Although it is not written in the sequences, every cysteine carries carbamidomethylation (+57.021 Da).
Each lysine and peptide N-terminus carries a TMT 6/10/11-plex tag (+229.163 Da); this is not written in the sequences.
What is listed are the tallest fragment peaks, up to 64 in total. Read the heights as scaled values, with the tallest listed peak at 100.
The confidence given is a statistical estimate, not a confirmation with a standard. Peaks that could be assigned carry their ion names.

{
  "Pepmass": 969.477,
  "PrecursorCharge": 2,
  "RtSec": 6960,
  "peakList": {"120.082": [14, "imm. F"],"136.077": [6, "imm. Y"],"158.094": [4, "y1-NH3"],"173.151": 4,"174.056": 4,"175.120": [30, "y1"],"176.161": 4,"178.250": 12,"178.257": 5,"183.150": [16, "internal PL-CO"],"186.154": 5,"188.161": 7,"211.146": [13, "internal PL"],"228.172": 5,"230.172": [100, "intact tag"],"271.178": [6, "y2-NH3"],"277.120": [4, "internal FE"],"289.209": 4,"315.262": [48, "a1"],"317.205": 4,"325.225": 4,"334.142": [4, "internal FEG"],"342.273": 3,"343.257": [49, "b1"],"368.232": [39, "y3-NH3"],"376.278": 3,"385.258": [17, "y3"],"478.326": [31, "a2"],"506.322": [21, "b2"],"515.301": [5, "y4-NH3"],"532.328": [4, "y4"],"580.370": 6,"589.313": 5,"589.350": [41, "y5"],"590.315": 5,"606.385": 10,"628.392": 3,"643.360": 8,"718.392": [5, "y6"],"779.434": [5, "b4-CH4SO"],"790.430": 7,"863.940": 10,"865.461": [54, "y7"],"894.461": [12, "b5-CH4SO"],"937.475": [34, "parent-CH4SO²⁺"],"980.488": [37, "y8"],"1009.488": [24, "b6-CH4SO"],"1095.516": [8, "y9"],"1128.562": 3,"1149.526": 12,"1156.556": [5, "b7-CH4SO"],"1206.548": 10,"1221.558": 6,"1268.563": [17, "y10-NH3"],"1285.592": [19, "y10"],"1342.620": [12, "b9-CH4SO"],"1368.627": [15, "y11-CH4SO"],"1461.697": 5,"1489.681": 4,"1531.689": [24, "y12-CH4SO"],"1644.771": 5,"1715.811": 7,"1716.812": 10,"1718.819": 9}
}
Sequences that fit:
  IYM(+15.99)W(+3.99)DDFEGFPLR - fairly confident, 90%
Calculated mass: 1936.9232 Da
Intensity explained: 79%
Bond coverage: 11 of 12
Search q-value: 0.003
Protein: NADH-quinone oxidoreductase subunit C (nuoC, B8FRK5)
Residues: 130-142
Organism: Desulfitobacterium hafniense
Neutral mass: 1936.939 Da
Residues the ladder does not order: P11-L12

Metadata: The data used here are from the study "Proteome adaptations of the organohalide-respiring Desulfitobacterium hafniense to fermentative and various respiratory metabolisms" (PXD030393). Source species: Desulfitobacterium hafniense DCB-2. Sample conditions: strain: DCB-2; material: cells; extract: OFF-Gel peptide fraction; fraction: 01. Proteins were cut into peptides with trypsin. MS/MS on Orbitrap Fusion Lumos, fragmentation by HCD.